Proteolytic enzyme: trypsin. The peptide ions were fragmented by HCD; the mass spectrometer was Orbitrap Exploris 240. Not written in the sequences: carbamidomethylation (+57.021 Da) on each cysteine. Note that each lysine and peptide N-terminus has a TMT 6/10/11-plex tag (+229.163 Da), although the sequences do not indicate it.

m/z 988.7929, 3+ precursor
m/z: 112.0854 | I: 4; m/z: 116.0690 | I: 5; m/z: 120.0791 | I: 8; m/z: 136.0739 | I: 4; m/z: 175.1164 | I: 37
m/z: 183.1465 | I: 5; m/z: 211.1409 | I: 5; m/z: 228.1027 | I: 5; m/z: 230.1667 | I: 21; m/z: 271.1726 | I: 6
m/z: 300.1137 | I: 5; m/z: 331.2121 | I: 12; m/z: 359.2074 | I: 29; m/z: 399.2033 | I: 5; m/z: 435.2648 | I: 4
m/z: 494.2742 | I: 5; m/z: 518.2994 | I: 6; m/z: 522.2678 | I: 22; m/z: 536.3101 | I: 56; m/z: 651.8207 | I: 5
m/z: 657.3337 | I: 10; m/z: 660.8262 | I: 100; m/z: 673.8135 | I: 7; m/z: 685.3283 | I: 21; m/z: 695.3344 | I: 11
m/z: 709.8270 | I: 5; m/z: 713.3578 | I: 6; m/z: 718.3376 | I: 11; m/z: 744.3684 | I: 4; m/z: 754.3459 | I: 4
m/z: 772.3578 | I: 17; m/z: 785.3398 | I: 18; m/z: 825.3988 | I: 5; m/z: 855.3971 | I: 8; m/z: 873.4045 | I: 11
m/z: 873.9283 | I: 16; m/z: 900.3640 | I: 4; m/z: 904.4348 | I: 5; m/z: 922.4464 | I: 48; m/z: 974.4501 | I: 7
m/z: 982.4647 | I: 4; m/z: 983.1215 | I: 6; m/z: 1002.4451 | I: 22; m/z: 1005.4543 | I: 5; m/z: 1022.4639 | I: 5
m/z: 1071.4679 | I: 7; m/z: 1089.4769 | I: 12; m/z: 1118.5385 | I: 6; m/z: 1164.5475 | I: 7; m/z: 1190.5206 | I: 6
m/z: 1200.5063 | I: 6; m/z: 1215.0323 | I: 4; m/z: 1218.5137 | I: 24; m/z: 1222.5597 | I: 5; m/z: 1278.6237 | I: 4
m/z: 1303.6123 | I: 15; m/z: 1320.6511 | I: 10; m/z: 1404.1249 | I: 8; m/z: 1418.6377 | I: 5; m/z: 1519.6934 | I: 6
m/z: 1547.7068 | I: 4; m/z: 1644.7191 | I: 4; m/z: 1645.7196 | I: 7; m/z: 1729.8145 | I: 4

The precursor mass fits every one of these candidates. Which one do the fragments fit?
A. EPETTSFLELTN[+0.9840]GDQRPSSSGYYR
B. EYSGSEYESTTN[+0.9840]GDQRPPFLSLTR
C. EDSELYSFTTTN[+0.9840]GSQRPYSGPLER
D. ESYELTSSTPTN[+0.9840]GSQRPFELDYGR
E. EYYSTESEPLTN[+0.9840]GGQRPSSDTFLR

Answer: E (EYYSTESEPLTN[+0.9840]GGQRPSSDTFLR). b and y ions matched to peaks: 3 for A, 4 for B, 3 for C, 3 for D and 19 for E.

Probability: 0.99
Assigned peaks: 175.1164 y(1), 435.2648 y(3), 536.3101 y(4), 825.3988 y(7), 922.4464 y(8), 1320.6511 y(12), 660.8262 y(12)++, 718.3376 y(13)++, 873.9283 y(16)++, 359.2074 b(1), 522.2678 b(2), 685.3283 b(3), 772.3578 b(4), 873.4045 b(5), 1002.4451 b(6), 1089.4769 b(7), 1218.5137 b(8), 1644.7191 b(12), 1215.0323 b(20)++, 271.1726 y(2)-NH3, 518.2994 y(4)-H2O, 904.4348 y(8)-H2O, 1303.6123 y(12)-NH3, 651.8207 y(12)-H2O++, 1418.6377 y(13)-NH3, 709.8270 y(13)-NH3++, 1519.6934 y(14)-NH3, 1729.8145 y(16)-NH3, 754.3459 b(4)-H2O, 855.3971 b(5)-H2O, 1071.4679 b(7)-H2O, 1200.5063 b(8)-H2O, 331.2121 a(1), 494.2742 a(2), 657.3337 a(3), 744.3684 a(4), 974.4501 a(6), 1190.5206 a(8), 983.1215 precursor-NH3+++, 183.1465 internal PL-CO, 211.1409 internal PL, 399.2033 internal GGQR, 112.0854 immonium R-NH3, 120.0791 immonium F, 136.0739 immonium Y, 230.1667 tag ion, 1645.7196 b(12) isotope